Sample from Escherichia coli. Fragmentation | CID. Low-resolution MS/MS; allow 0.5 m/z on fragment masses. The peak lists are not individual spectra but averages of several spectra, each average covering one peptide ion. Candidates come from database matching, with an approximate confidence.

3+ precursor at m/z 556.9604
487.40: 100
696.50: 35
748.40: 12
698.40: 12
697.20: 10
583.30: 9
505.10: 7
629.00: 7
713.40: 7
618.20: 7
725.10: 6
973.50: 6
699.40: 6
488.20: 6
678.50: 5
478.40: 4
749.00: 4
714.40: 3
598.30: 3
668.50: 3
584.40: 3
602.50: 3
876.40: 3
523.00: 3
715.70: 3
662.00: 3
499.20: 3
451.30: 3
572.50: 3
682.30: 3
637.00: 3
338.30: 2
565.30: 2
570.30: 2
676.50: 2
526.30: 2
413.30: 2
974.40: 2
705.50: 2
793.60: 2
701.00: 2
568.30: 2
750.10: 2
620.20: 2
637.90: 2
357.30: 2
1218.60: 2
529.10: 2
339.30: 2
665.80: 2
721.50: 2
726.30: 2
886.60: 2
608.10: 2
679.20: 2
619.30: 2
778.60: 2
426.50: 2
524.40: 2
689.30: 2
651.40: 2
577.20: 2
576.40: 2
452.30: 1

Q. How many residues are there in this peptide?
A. Number of residues: 14.

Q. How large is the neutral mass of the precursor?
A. Take the m/z, subtract 1.00728, multiply what remains by 3, and you get 1667.859 Da.

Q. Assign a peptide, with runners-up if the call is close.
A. IGLELGLPYDM[+15.9949]LYR (0.99)

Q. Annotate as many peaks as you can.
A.
m/z 338.30: y2
m/z 451.30: y3
m/z 598.30: y4
m/z 713.40: y5
m/z 876.40: y6
m/z 973.50: y7
m/z 487.40: y7++
m/z 572.50: y9++
m/z 629.00: y10++
m/z 413.30: b4
m/z 526.30: b5
m/z 583.30: b6
m/z 696.50: b7
m/z 793.60: b8
m/z 1218.60: b11
m/z 565.30: b6-H2O
m/z 584.40: b6 isotope
m/z 714.40: y5 isotope
m/z 974.40: y7 isotope

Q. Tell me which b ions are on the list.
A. b4, b5, b6, b7, b8 and b11.

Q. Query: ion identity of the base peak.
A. That peak, m/z 487.40, is y7++: the last 7 residues (PYDMLYR), charge 2+.